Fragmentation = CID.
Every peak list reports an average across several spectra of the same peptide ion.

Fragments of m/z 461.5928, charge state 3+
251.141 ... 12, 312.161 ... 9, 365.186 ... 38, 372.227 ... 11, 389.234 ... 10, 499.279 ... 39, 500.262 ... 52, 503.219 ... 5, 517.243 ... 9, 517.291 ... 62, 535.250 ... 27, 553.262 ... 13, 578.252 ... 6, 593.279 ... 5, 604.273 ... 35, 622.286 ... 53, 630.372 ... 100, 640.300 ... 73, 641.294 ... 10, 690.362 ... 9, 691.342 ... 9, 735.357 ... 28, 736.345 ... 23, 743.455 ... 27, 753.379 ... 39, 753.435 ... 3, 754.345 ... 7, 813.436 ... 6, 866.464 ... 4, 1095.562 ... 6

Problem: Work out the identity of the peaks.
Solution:
630.372	y_5
640.300	b_6
517.291	y_4
622.286	b_6-18
500.262	y_4-17
753.379	b_7
499.279	y_4-18
365.186	b_3
735.357	b_7-18
743.455	y_6
535.250	b_5-18
736.345	b_7-17
553.262	b_5
251.141	b_2
372.227	y_6^2
389.234	y_3
641.294	b_6 M+1
866.464	b_8

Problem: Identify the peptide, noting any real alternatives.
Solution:
  IHNSTSLLQEIK, 99%

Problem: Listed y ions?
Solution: y3, y4, y5 and y6.

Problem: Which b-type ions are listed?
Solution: b2, b3, b5, b6, b7 and b8.

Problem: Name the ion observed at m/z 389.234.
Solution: m/z 389.234 is y_3: the last 3 residues (EIK), charge 1+.

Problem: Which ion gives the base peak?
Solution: You are looking at y_5 at m/z 630.372, which corresponds to the last 5 residues (LQEIK), charge 1+.